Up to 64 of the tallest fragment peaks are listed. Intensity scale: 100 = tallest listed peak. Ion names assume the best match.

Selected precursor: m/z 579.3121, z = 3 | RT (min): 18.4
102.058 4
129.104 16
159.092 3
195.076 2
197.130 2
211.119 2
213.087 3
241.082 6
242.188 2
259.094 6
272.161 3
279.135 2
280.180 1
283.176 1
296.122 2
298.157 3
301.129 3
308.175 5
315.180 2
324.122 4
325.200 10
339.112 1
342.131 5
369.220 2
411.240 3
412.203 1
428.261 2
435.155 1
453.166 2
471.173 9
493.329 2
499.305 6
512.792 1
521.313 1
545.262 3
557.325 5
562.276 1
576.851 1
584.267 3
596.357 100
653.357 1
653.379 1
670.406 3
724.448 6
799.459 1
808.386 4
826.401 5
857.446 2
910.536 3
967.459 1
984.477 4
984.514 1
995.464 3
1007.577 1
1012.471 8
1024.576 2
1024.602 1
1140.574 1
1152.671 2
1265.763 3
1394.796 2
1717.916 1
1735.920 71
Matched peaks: immonium E 102.058 | immonium W 159.092 | b2-H2O 195.076 | internal-PV 197.130 | b2 213.087 | internal-EE-H2O 241.082 | internal-LK 242.188 | internal-EE 259.094 | y3 272.161 | internal-NW 301.129 | internal-WK 315.180 | b3-H2O 324.122 | internal-PAR 325.200 | b3 342.131 | y4-NH3 411.240 | y4 428.261 | b4-H2O 453.166 | b4 471.173 | y5 499.305 | y9^2 512.792 | internal-KNWK 557.325 | b9-NH3^2 562.276 | y10^2 576.851 | b5 584.267 | y6 596.357 | y7 724.448 | b7-H2O 808.386 | b7 826.401 | y8 910.536 | a8 984.477 | b8-NH3 995.464 | y9-NH3 1007.577 | b8 1012.471 | y9 1024.576 | b9 1140.574 | y10 1152.671 | y11 1265.763 | y12 1394.796 | precursor 1735.920
Putative peptide: (-17.03)-QTEELKNWKPARPVG
Confidence: confident
Calculated monoisotopic mass: 1734.9053 Da | Precursor error: +5.3 ppm | Intensity explained: 84% | Backbone bonds with an ion: 11 of 14 | Precursor neutral mass: 1734.914 Da | Order not shown by the fragments: Q1-T2, P13-G15

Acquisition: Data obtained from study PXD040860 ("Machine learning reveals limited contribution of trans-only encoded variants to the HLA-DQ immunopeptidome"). The sample was taken from Homo sapiens. The sample: run type: fraction series; strain: IHW09100; material: HLA-homozygous B lymphoblastoid cells; medium: RPMI with 15% fetal bovine serum and sodium pyruvate; extract: HLA-DQ-bound peptides (SPVL3 antibody affinity eluate); fraction: RP-HPLC fraction 20. No protease was added before measurement. Spectra from TripleTOF 5600.